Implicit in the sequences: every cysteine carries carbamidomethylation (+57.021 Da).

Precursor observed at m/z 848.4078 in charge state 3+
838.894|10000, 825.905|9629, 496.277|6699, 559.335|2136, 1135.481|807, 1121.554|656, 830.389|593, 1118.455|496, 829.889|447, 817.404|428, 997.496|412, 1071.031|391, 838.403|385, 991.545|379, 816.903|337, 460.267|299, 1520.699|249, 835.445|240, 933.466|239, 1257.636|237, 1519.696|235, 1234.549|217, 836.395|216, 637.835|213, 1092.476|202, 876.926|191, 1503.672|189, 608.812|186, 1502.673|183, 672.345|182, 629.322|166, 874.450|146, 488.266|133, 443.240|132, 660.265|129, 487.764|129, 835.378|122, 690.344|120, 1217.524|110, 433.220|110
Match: DGETFQLMELYGREPDLSSDIK
Chance of being right: 90%
Modifications: none; Calculated monoisotopic mass: 2542.1897 Da; Precursor mass error: +4.7 ppm; Matched intensity: 7%; Backbone bonds with an ion: 8 of 21; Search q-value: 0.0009; Protein's organism: Mus musculus; Neutral mass: 2542.202 Da; Stretches of unproven order: D1-E3, M8-L10, G12-E14, P15-K22
Peak labels: 874.450: y8, 608.812: y11++, 690.344: y12++, 876.926: y15++, 933.466: y16++, 997.496: y17++, 1071.031: y18++, 1121.554: y19++, 835.378: b14++, 660.265: b6-H2O

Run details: Sample origin: Mus musculus. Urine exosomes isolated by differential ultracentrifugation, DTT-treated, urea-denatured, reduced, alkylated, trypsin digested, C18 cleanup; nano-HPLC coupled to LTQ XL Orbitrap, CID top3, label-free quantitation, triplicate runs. Experimental condition: genotype: humanized sickle cell disease (Townes); material: urinary exosomes. Peptides were produced with trypsin as the protease. MS/MS fragmentation: CID.